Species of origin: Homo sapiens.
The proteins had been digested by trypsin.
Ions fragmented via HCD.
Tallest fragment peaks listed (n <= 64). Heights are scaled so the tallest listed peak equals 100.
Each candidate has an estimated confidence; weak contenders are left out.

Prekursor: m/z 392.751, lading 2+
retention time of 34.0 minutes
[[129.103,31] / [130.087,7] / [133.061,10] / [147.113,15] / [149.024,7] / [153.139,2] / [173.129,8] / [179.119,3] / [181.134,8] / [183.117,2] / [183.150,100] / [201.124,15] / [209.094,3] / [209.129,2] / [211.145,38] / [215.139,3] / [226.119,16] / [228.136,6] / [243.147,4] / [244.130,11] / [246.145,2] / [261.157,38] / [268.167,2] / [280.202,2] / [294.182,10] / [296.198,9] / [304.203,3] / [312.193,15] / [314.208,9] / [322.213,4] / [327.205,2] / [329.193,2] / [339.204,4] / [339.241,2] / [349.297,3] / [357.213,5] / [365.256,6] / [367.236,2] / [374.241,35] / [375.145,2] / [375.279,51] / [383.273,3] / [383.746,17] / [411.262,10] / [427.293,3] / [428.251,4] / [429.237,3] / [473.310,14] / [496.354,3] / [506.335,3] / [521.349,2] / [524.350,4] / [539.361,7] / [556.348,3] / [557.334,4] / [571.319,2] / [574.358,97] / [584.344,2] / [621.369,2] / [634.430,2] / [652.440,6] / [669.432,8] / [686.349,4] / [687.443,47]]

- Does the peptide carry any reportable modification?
  No, none to report.

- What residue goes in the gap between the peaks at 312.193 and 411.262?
  Here the gap is 99.069, a match for valine (V) with its residue mass of 99.068.

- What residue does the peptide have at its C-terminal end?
  Residue: lysine (K).

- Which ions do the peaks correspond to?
  147.113 y1 +K
261.157 y2 +N
374.241 y3 +L
473.310 y4 +V
574.358 y5 +T
687.443 y6 +L
211.145 b2 +PL
312.193 b3 +T
411.262 b4 +V
524.350 b5 +L
129.103 y1-H2O
130.087 y1-NH3
243.147 y2-H2O
244.130 y2-NH3
357.213 y3-NH3
556.348 y5-H2O
557.334 y5-NH3
669.432 y6-H2O
294.182 b3-H2O
506.335 b5-H2O
621.369 b6-NH3
183.150 a2
496.354 a5
383.746 precursor-H2O 2+
173.129 int(TV-CO)
201.124 int(TV)
215.139 int(LT)
228.136 int(LN)
296.198 int(LTV-H2O)
314.208 int(LTV)
327.205 int(VLN)
427.293 int(LTVL)
428.251 int(TVLN)

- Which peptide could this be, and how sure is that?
  1. PLTVLNK (0.99)